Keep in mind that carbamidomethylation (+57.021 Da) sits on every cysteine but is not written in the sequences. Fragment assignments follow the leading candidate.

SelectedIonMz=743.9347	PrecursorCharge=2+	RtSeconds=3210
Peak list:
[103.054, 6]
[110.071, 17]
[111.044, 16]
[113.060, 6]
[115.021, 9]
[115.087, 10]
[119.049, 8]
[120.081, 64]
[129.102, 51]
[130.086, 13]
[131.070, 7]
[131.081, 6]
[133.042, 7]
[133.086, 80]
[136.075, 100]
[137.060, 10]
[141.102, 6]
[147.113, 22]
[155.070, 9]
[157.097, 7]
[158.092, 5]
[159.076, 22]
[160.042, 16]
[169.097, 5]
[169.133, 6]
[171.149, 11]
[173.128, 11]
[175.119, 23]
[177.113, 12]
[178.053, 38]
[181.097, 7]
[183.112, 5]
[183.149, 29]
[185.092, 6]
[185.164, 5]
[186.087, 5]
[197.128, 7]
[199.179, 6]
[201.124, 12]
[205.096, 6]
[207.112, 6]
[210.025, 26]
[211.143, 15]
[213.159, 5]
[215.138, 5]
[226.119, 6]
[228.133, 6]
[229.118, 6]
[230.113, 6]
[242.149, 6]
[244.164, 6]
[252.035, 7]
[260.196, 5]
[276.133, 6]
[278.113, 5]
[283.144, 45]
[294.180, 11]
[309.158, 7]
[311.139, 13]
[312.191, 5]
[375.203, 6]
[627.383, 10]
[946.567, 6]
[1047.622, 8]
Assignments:
147.113,y1
260.196,y2
946.567,y8
1047.622,y9
159.076,b2
230.113,b3
129.102,y1-H2O
130.086,y1-NH3
309.158,b4-H2O
131.081,a2
120.081,F immonium
Possible sequences:
* TGAPLTAIQINFIK, 90%
Mods: none
Molecular formula: C69H115N17O19
Calculated mass: 1485.8555 Da
Explained intensity: 23%

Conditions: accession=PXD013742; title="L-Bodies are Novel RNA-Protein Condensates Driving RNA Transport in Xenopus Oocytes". Sample organism: Xenopus laevis. Experimental condition: material: oocyte lysate, cross-linked, size-exclusion void-volume fractions; time: stage II oocyte. Enzymatic digestion was performed using trypsin. For these measurements the instrument was Q Exactive.